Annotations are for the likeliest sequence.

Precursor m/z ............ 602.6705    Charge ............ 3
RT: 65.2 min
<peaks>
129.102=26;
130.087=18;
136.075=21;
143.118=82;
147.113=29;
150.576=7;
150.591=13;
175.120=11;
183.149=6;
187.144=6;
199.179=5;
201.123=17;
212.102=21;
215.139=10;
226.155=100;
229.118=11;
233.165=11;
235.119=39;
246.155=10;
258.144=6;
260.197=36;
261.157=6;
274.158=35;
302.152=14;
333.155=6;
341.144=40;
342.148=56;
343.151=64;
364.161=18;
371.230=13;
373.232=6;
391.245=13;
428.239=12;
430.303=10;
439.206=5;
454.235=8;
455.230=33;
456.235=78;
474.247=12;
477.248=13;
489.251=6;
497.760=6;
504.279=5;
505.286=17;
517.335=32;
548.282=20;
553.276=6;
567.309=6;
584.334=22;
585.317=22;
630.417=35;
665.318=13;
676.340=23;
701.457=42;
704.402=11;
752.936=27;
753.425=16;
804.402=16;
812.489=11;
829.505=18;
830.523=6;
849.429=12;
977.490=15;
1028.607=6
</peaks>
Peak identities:
147.113 → y1
260.197 → y2
187.144 → y3(2+)
430.303 → y4
517.335 → y5
630.417 → y6
701.457 → y7
829.505 → y8
1028.607 → y10
704.402 → y13(2+)
752.936 → y14(2+)
302.152 → b2
333.155 → b5(2+)
849.429 → b7
977.490 → b8
489.251 → b8(2+)
553.276 → b9(2+)
129.102 → y1-18
130.087 → y1-17
812.489 → y8-17
143.118 → a1
274.158 → a2
258.144 → internal-LSG
364.161 → internal-PHE
371.230 → internal-LSGI
477.248 → internal-PHEL
548.282 → internal-PHELA
676.340 → internal-PHELAQ
Proposed peptide: (cam)-LMPHELAQQALSGILK (0.65) or LM(cam)PHELAQQALSGILK (0.05) or something unlisted (0.30)
Positional isomers that this scan does not fully resolve.
Observed mass: 1804.990 Da

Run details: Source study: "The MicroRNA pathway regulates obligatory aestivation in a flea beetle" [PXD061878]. Taxonomy: Psylliodes chrysocephalus. Experimental condition: material: whole body, adult females (pool of 4). Peptides were produced with trypsin as the protease. Precursors were fragmented using HCD; instrument: Q Exactive.